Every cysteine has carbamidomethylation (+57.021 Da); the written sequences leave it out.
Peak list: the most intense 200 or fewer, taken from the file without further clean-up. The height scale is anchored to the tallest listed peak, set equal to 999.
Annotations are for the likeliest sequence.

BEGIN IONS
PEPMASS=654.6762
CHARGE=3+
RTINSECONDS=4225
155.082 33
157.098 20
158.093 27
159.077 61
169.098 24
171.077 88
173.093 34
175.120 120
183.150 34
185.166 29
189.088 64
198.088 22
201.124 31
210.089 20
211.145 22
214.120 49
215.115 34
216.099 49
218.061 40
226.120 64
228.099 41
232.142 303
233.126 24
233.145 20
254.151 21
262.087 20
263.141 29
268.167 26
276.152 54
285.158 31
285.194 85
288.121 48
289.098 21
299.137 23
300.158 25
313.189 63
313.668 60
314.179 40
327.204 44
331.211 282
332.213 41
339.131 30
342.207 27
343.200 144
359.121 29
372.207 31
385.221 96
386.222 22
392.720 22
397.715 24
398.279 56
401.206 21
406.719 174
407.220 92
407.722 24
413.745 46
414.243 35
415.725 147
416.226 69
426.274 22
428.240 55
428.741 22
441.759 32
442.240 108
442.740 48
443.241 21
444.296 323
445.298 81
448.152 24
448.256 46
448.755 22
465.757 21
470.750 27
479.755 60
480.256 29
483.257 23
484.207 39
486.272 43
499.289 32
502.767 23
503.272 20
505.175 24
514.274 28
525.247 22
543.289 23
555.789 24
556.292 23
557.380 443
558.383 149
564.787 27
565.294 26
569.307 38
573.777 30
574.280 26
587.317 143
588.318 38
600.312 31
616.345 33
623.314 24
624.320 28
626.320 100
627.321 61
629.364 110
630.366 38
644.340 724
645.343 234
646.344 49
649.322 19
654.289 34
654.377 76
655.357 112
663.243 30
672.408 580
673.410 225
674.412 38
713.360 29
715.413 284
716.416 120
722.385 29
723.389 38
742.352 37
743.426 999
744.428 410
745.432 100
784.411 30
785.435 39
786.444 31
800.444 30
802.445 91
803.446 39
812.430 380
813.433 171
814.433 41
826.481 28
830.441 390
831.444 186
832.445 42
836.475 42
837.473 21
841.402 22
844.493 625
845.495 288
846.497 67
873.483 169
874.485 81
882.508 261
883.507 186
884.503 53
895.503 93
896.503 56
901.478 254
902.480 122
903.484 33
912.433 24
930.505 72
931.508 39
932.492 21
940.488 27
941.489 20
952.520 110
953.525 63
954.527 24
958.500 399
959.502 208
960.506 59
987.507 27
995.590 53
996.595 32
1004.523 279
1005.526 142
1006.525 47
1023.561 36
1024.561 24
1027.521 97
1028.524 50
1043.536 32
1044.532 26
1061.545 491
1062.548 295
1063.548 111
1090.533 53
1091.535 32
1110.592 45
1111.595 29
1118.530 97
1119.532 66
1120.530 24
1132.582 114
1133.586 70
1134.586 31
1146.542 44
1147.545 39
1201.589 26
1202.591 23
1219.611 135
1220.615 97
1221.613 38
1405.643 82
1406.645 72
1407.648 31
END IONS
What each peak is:
175.12 y1 +R
232.14 y2 +G
331.21 y3 +V
444.30 y4 +L
557.38 y5 +L
672.41 y6 +D
844.49 y8 +TA
1004.52 y9 +C
502.77 y9++
1061.55 y10 +G
1132.58 y11 +A
1219.61 y12 +S
385.22 b3 +RLN[+0.9840]
486.27 b4 +T
587.32 b5 +T
644.34 b6 +G
372.21 b7++ +V
830.44 b8 +S
415.73 b8++
901.48 b9 +A
958.50 b10 +G
479.76 b10++
1118.53 b11 +C
1405.64 b14 +TAD
158.09 y1-NH3
215.12 y2-NH3
826.48 y8-H2O
413.75 y8-H2O++
1043.54 y10-H2O
569.31 b5-H2O
285.16 b5-H2O++
313.67 b6-H2O++
812.43 b8-H2O
406.72 b8-H2O++
442.24 b9-H2O++
940.49 b10-H2O
470.75 b10-H2O++
616.35 a6
802.45 a8
873.48 a9
930.51 a10
1090.53 a11
155.08 internal TA-H2O
157.10 internal GV
159.08 internal TG
173.09 internal TA
198.09 internal SAG-H2O
216.10 internal SAG
218.06 internal GC
262.09 internal CT
288.12 internal TAD
289.10 internal AGC
300.16 internal ADL
401.21 internal TADL
448.15 internal CTAD
233.15 y2 M+1
332.21 y3 M+1
386.22 b3 M+1
407.22 b8-H2O++ M+1
407.72 b8-H2O++ M+2
414.24 y8-H2O++ M+1
416.23 b8++ M+1
442.74 b9-H2O++ M+1
443.24 b9-H2O++ M+2
445.30 y4 M+1
480.26 b10++ M+1
503.27 y9++ M+1
558.38 y5 M+1
588.32 b5 M+1
645.34 b6 M+1
646.34 b6 M+2
673.41 y6 M+1
674.41 y6 M+2
803.45 a8 M+1
813.43 b8-H2O M+1
814.43 b8-H2O M+2
831.44 b8 M+1
832.45 b8 M+2
845.50 y8 M+1
846.50 y8 M+2
874.49 a9 M+1
902.48 b9 M+1
903.48 b9 M+2
931.51 a10 M+1
941.49 b10-H2O M+1
959.50 b10 M+1
960.51 b10 M+2
1005.53 y9 M+1
1006.53 y9 M+2
1044.53 y10-H2O M+1
1062.55 y10 M+1
1063.55 y10 M+2
1091.54 a11 M+1
1119.53 b11 M+1
1120.53 b11 M+2
1133.59 y11 M+1
1134.59 y11 M+2
1220.62 y12 M+1
1221.61 y12 M+2
1406.65 b14 M+1
1407.65 b14 M+2
Shortlist:
1. RLN[+0.9840]TTGVSAGCTADLLVGR: very high
Chemical formula: C80H140N26O29S
Calculated monoisotopic mass: 1961.0000 Da
Error: +3.4 ppm
Share of listed intensity explained: 66%
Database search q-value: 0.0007
From protein: Laminin subunit alpha-5 (LAMA5, O15230)
Location: 3105-3123
Organism: Homo sapiens
Order not shown by the fragments: R1-N3, T12-A13

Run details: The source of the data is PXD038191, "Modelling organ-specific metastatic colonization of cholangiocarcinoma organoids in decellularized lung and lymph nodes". Derived from Homo sapiens. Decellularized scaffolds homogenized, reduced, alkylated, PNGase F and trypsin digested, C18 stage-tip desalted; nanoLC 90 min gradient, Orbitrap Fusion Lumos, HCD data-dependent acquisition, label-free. Sample conditions: material: decellularized lung tissue. Peptides were generated by digestion with trypsin. MS2 spectra: HCD, acquired on Orbitrap Fusion Lumos.